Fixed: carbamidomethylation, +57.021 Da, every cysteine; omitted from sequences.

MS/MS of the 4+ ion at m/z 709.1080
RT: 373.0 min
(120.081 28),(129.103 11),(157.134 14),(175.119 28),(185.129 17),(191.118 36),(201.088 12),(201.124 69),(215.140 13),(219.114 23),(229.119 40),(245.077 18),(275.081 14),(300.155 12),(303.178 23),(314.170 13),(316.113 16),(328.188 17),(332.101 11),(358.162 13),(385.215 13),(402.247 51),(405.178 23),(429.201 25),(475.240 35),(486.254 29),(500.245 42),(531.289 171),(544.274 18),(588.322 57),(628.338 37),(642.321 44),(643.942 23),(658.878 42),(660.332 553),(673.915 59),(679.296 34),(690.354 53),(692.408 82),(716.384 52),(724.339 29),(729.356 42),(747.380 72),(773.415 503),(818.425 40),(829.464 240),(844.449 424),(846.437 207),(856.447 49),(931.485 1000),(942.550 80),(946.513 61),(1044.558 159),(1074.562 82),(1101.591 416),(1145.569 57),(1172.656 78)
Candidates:
- AFADALTGVVEALAENCGLSAIEEVQR, 0.99
Molecular formula: C121H197N33O43S
Calculated monoisotopic mass: 2832.3964 Da
Precursor mass error: +2.3 ppm
Protein match: T-complex protein 1 subunit epsilon (BN1205_047080, B9PUM9)
Residues: 446-472
Neutral mass: 2832.403 Da
Residues the ladder does not order: A1-F2, A3-D4, A5-T7, G8-V9, V10-C17
Fragment annotation: {"120.081": "F immonium", "157.134": "internal AL-CO", "175.119": "y1", "185.129": "internal AL", "191.118": "a2", "201.088": "internal EA", "201.124": "internal LS", "215.140": "internal LT", "219.114": "b2", "229.119": "internal VE", "275.081": "internal NC", "300.155": "internal DAL", "303.178": "y2", "314.170": "internal EAL", "328.188": "internal VVE", "332.101": "internal NCG", "358.162": "internal EEV", "385.215": "y3-NH3", "402.247": "y3", "405.178": "b4", "531.289": "y4", "642.321": "y5-H2O", "660.332": "y5", "690.354": "b7", "729.356": "b8-H2O", "773.415": "y6", "844.449": "y7", "846.437": "b9", "931.485": "y8", "1044.558": "y9", "1101.591": "y10"}

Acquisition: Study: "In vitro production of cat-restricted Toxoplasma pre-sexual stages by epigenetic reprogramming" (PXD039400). The study's record names Homo sapiens and Toxoplasma gondii RH. The protease used was trypsin. Instrument used: Q Exactive HF.